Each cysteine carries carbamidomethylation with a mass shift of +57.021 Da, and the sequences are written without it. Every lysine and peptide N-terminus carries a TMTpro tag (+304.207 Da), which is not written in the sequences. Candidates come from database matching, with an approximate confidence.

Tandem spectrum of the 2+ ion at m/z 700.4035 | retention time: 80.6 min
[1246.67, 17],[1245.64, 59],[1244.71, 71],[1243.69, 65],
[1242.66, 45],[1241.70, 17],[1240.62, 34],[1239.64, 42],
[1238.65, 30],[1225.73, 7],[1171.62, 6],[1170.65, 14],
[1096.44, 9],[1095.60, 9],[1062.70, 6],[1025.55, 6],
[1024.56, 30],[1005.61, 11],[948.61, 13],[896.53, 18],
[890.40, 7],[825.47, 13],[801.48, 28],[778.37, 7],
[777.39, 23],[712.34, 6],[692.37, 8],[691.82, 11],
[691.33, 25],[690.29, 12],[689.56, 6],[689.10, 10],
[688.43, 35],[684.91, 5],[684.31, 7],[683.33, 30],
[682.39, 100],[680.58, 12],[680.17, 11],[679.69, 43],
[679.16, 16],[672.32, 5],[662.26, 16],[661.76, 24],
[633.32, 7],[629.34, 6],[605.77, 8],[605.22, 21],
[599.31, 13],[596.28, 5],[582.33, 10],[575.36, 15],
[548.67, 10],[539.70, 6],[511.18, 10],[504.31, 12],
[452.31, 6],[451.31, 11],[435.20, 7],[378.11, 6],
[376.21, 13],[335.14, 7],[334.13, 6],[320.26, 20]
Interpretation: AQALLFGGYR
Confidence in the match: very high, 99%
Formula: C59[13C]7H103N15[15N]2O16
Error: -1.4 ppm
Explained intensity: 24%
Source protein: DENN domain-containing protein 1C (DENND1C, Q8IV53)
Location: 335-344
Measured neutral mass: 1398.792 Da
Peak labels:
mz,ion
599.31,y(5)
712.34,y(6)
825.47,y(7)
896.53,y(8)
1024.56,y(9)
376.21,b(1)
504.31,b(2)
575.36,b(3)
688.43,b(4)
801.48,b(5)
948.61,b(6)
1005.61,b(7)
1062.70,b(8)
1225.73,b(9)
320.26,y(2)-H2O
378.11,y(3)-NH3
435.20,y(4)-NH3
691.33,parent-H2O++
1025.55,y(9) M+1

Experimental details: Species sampled: Homo sapiens. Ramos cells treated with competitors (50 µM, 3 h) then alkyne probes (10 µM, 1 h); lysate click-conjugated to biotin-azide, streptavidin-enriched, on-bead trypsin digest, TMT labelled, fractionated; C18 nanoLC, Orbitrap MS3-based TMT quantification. Conditions of this sample: strain: Ramos; material: cells; extract: streptavidin enrichment of probe-labelled proteins (protein-directed ABPP); method: TMT multiplex, MS3, Orbitrap; multiplexed conditions: DMSO or competitors FWG-1A, FWG-1B, FWG-2A, FWG-2B (50 µM, 3 h) followed by alkyne probes FWG-3A, FWG-3B, FWG-4A, FWG-4B (10 µM, 1 h); fraction: 01. Proteins were digested with trypsin. The data were collected using CID fragmentation. Fragments were measured at unit resolution, so match them within 0.5 m/z.